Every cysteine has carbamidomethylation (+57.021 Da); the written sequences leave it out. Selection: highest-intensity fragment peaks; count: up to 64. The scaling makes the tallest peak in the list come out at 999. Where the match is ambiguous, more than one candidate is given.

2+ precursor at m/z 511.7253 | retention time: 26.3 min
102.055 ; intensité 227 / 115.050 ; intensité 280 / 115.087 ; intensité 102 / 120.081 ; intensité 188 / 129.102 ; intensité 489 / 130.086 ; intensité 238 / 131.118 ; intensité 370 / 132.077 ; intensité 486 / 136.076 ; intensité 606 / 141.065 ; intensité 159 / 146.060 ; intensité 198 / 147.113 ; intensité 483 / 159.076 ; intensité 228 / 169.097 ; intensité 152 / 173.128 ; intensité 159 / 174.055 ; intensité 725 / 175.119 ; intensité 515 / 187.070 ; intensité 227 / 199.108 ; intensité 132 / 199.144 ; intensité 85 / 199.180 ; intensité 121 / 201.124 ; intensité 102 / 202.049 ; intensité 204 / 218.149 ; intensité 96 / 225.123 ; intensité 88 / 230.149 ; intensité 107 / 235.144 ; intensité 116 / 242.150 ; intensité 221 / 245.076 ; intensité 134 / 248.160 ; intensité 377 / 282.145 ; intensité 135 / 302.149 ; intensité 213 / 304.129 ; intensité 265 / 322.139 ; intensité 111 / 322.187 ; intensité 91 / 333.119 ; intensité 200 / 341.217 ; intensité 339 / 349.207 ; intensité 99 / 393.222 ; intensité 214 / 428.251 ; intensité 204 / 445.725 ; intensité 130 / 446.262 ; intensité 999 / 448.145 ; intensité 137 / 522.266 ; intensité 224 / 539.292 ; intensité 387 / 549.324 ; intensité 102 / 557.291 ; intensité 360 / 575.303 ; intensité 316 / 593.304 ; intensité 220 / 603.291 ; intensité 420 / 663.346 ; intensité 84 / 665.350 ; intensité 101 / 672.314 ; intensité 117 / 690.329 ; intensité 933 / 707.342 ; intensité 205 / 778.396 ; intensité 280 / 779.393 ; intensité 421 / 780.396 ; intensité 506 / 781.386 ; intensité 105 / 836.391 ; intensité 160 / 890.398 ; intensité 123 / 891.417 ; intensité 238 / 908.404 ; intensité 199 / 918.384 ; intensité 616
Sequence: NW[Dioxidation]DEPTTK
Confidence: very likely, 90%
Modifications: dioxidation on W2 | Monoisotopic mass: 1021.4353 Da | Cleavages seen: 7 of 7 | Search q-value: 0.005 | Taxon: Marchantia polymorpha
Matched peaks:
* 147.11 = y1
* 248.16 = y2
* 349.21 = y3
* 446.26 = y4
* 575.30 = y5
* 690.33 = y6
* 908.40 = y7
* 333.12 = b2
* 448.15 = b3
* 129.10 = y1-18
* 130.09 = y1-17
* 230.15 = y2-18
* 428.25 = y4-18
* 557.29 = y5-18
* 672.31 = y6-18
* 102.06 = imm E

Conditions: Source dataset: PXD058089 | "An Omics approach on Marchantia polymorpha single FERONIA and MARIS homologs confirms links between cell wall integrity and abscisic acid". The biological material was derived from Marchantia polymorpha. Recorded for this sample: run type: fraction series; material: thallus with rhizoids; pooled conditions: Tak-1, Tak-2, Mpfer-1, Mpmri-1; extract: strong cation exchange fractionation; fraction: SCX fraction 5. Digestion was done with trypsin. Spectra were acquired by HCD fragmentation; the instrument was Q Exactive Plus.